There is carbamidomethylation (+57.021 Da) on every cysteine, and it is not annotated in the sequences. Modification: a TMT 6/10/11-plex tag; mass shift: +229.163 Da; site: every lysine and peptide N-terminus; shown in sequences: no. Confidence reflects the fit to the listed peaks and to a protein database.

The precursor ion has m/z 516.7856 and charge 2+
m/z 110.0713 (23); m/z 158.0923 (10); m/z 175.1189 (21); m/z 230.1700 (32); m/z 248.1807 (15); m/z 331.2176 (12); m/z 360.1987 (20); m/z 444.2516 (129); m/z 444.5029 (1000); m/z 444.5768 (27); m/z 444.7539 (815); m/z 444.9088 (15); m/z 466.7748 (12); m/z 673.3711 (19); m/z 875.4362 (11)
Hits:
- TLNDNAR, 0.50
Labelled peaks:
230.1700	whole tag
175.1189	y1
360.1987	y3
673.3711	b4
331.2176	b1
158.0923	y1-NH3

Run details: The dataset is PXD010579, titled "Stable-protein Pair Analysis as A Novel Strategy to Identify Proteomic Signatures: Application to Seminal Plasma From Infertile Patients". Origin (species): Homo sapiens. The study sought seminal plasma proteome signatures of infertile men grouped by semen parameters (normozoospermic, asthenozoospermic, oligozoospermic, azoospermic; 4 each). It used TMT 10-plex quantification in two multiplex pools, each with 8 patient samples plus a pooled internal control, and analysed stable-protein pairs. The single deposited run is one multiplexed pool mixing several patient groups. Cell-free seminal plasma; reduction with TCEP, alkylation with IAA, acetone precipitation, trypsin digestion; TMT 10-plex labelling, C18 clean-up; nano-LC C18 320 min gradient on LTQ-Orbitrap Velos, positive mode, top-50 HCD MS2. Experimental condition: material: seminal plasma. The sample was digested using trypsin. How were the spectra acquired? On LTQ Orbitrap Velos, using HCD.